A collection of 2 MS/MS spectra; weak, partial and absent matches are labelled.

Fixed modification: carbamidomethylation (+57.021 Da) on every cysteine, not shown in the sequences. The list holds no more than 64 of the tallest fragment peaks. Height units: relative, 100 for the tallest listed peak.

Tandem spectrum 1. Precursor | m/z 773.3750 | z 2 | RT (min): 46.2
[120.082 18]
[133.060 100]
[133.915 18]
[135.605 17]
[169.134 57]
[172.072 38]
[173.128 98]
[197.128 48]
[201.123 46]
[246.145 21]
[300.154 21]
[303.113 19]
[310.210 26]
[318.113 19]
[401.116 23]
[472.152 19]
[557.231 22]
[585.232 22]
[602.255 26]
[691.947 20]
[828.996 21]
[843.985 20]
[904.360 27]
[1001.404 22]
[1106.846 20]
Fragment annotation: 133.060 [y1]; 169.134 [int(PV-28)]; 172.072 [b2]; 173.128 [int(IS-28)]; 197.128 [int(PV)]; 201.123 [int(IS)]; 246.145 [y2]; 300.154 [int(DAL)]; 303.113 [b3]; 310.210 [int(PVI)]; 318.113 [int(MDA)]; 401.116 [b4-17]; 472.152 [b5-17]; 585.232 [b6-17]; 602.255 [b6]; 904.360 [b9]; 1001.404 [b10]
Top hit: GNMDALMGNPVISIN, 0.50; alternatively GNMDAIMGNPVISIN, 0.50

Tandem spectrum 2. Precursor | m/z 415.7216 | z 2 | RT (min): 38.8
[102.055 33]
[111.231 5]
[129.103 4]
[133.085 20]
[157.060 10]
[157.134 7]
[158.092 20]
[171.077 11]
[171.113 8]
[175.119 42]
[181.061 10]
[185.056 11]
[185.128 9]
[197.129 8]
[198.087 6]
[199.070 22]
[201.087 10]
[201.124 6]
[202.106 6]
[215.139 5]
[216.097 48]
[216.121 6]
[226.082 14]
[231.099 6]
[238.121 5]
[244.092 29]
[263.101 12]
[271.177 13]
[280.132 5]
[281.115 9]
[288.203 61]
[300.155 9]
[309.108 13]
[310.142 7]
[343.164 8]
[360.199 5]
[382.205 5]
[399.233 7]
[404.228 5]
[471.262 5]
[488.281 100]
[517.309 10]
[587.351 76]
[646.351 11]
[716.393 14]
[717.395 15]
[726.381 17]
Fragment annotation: 102.055 [imm(E)]; 157.134 [int(AL-28)]; 158.092 [y1-17]; 175.119 [y1]; 185.128 [int(AL)]; 201.087 [int(EA)]; 216.097 [a2]; 226.082 [b2-18]; 244.092 [b2]; 271.177 [y2-17]; 288.203 [y2]; 300.155 [int(VEA)]; 343.164 [b3]; 488.281 [y4]; 587.351 [y5]; 716.393 [y6]
Top hit: NEVEALR, 0.35; alternatively NEVAELR, 0.35

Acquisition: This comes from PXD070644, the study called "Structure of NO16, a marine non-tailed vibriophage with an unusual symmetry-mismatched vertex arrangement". Organisms in this study: Vibrio anguillarum and Elsinorevirus NO16. Peptides were produced with trypsin as the protease. Fragmentation by HCD; spectra measured on Orbitrap Exploris 240.